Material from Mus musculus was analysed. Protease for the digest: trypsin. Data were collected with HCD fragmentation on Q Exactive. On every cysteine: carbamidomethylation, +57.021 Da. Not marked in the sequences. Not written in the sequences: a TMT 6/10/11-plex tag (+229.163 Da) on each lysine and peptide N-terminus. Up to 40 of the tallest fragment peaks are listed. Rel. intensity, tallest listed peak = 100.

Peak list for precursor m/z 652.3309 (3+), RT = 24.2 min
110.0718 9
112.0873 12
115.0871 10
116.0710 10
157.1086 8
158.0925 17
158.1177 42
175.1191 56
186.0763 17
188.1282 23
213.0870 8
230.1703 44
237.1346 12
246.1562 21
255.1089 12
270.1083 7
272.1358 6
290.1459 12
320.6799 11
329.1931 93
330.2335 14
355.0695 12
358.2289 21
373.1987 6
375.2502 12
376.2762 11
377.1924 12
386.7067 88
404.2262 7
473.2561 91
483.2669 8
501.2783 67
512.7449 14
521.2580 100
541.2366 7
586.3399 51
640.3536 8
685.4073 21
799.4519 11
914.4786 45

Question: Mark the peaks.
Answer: 175.1191 -> y1 +R | 404.2262 -> y4 +AGT | 501.2783 -> y5 +P | 329.1931 -> y6 2+ +R | 386.7067 -> y7 2+ +D | 521.2580 -> y10 2+ +GPD | 358.2289 -> b1 +Q | 473.2561 -> b2 +D | 586.3399 -> b3 +L | 685.4073 -> b4 +V | 799.4519 -> b5 +N | 914.4786 -> b6 +D | 157.1086 -> y1-H2O | 158.0925 -> y1-NH3 | 483.2669 -> y5-H2O | 640.3536 -> y6-NH3 | 320.6799 -> y6-NH3 2+ | 512.7449 -> y10-NH3 2+ | 330.2335 -> a1 | 213.0870 -> internal PD | 270.1083 -> internal DGP | 272.1358 -> internal DR | 112.0873 -> Imm-R-NH3 | 230.1703 -> intact tag

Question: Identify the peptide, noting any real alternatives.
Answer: QDLVNDGPDDRPAGTR
Chance of being right: 0.99